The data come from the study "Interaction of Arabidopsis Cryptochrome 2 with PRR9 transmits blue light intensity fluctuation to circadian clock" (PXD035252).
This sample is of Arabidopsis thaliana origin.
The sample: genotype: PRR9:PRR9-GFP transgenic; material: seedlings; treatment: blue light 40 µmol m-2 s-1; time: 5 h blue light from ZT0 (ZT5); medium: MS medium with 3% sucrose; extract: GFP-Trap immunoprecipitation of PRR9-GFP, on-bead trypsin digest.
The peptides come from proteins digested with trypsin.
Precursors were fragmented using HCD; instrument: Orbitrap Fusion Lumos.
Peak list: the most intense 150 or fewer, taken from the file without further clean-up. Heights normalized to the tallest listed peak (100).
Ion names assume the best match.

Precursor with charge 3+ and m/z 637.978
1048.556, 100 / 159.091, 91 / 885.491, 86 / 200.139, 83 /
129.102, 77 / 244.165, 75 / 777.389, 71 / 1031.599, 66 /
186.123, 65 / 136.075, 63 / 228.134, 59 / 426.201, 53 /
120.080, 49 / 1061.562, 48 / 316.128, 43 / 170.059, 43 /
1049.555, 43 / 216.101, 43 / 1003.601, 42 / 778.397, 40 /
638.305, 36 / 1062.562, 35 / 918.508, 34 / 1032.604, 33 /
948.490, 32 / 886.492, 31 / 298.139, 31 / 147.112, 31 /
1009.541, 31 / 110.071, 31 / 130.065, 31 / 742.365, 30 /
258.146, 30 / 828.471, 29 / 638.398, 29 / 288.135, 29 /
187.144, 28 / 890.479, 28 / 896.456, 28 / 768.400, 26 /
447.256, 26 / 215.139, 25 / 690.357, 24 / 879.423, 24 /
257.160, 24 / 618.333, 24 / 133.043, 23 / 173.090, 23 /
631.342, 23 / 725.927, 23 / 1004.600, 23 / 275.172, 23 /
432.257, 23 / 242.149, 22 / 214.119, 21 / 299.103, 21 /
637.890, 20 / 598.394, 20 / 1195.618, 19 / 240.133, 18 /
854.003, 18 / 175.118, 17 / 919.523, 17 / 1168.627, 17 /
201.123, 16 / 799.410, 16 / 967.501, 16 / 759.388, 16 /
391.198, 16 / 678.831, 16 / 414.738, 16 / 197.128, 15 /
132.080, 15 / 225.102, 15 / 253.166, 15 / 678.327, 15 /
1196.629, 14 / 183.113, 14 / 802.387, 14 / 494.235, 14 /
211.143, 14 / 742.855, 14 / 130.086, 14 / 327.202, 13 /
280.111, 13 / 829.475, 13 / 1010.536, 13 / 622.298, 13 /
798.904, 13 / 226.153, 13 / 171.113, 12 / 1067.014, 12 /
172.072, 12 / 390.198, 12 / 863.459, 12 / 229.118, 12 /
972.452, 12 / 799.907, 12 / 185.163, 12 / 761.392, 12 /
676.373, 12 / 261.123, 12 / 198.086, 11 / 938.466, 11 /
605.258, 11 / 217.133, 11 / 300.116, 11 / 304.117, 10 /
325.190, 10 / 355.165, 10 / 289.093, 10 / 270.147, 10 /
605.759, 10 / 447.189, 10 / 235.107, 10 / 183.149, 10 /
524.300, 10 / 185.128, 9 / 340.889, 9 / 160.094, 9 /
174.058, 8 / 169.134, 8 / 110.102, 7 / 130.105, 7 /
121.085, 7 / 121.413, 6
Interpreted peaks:
147.112,y1
275.172,y2
390.198,y3
631.342,y5
768.400,y6
896.456,y7
1009.541,y8
1195.618,y9
678.327,y10++
742.365,y12++
798.904,y13++
316.128,b2
129.102,y1-H2O
130.086,y1-NH3
257.160,y2-H2O
258.146,y2-NH3
879.423,y7-NH3
288.135,a2
110.071,Imm-H
133.043,Imm-C(cam)
159.091,Imm-W
130.105,y1-H2O isotope
160.094,Imm-W isotope
678.831,y10++ isotope
799.410,y13++ isotope
799.907,y13++ 2nd isotope
1010.536,y8 isotope
1196.629,y9 isotope
Match: WELGAC(+57.02)WIQHLQDQK, probability 99%
Chemical formula: C86H126N24O24S
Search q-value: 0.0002
Residues whose order the peaks leave open: W1-E2, G4-A5, L11-Q12